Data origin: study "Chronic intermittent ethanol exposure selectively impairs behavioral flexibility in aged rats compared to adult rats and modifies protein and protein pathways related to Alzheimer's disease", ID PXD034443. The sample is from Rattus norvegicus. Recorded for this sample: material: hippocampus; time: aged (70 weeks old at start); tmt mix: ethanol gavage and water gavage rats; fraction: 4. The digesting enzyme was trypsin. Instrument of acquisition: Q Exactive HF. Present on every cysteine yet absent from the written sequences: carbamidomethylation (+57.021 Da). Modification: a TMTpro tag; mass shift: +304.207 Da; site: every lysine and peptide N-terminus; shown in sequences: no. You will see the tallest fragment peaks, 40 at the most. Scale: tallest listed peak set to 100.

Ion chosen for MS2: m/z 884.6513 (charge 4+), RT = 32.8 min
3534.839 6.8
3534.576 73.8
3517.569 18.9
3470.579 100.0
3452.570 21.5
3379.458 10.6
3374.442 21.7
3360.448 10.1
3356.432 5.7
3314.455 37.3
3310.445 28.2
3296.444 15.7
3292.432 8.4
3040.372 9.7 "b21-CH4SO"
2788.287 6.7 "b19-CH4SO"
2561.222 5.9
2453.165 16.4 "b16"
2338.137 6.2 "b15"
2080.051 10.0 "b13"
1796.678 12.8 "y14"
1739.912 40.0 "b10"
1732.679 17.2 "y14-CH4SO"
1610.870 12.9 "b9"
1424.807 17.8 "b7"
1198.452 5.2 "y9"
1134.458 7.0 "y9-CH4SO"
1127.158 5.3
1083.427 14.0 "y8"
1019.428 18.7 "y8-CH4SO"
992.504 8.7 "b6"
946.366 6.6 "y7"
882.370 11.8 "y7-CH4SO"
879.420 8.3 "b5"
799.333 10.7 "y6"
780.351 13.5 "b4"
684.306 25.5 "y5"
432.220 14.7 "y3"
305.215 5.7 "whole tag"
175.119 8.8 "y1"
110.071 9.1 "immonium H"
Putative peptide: GECEVLKGEEPQDEEDHM[Oxidation]DHDQER
Conf.: 0.99
Other candidates: none close
Modified residues: oxidation on M18
Formula: C131[13C]14H225N37[15N]4O57S2
Error: +0.0 ppm
Explained intensity: 46%
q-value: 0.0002
Taxon: Rattus norvegicus
Precursor neutral mass: 3534.576 Da